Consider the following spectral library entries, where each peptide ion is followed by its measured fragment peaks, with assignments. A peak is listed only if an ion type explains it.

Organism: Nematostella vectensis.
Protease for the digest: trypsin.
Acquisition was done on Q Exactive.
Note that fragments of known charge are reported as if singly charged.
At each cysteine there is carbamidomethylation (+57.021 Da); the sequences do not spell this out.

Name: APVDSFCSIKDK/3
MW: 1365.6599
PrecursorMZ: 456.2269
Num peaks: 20
70.066 100 imm(P)
72.081 67 imm(V)
74.061 23 y1++
84.081 36 imm(K-NH3)
86.097 99 imm(L/I)
88.040 4 imm(D)
120.081 51 imm(F)
129.102 44 y1-H2O
130.087 13 y1-NH3
133.043 21 imm(C(cam))
141.102 35 a2
147.113 22 y1
169.098 19 b2
262.138 8 y2
390.235 8 y3
492.741 7 y8++
590.348 11 y5
599.790 8 y10++
1099.504 16 y9
1295.632 24 y11
ID confidence: almost certain

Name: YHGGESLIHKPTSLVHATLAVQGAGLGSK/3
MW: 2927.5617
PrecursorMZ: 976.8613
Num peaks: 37
266.160 3 int. HK
273.134 4 a2
291.165 4 y3
301.129 24 b2
358.152 2 b3
461.273 5 y5
544.210 2 b5
589.328 6 y7
646.360 2 y14-H2O++
700.358 3 y8-NH3
717.389 3 y8
726.323 2 b7-H2O
744.327 3 b7
816.454 4 y9
857.417 5 b8
887.494 9 y10
956.503 2 b18-NH3++
994.473 5 b9
1000.571 4 y11
1012.535 2 b19-H2O++
1021.549 2 b19++
1101.628 14 y12
1122.576 7 b10
1172.656 8 y13
1234.666 1 b24++
1309.720 20 y14
1619.851 12 b15
1756.903 9 b16
1807.004 17 y19
1827.951 12 b17
1935.105 3 y20
2072.163 7 y21
2185.233 3 y22
2212.180 3 b21
2628.438 6 y27
2765.500 9 y28
2928.569 100 parent
ID confidence: almost certain

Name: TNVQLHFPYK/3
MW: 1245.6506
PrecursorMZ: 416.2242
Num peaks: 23
87.056 21 imm(N)
101.071 30 imm(Q)
110.072 58 imm(H)
120.081 73 imm(F)
129.102 100 y1-H2O
130.087 67 y1-NH3
136.076 58 imm(Y)
147.113 89 y1
186.124 49 int. NV-CO
198.087 15 b2-H2O
199.071 25 b2-NH3
214.119 20 int. NV
216.098 75 b2
228.135 28 int. VQ
251.150 16 int. LH
310.175 18 y2
407.230 89 y3
554.297 55 y4
691.356 42 y5
804.442 50 y6
915.476 54 y7-NH3
1031.564 31 y8
1128.586 37 y9-NH3
ID confidence: almost certain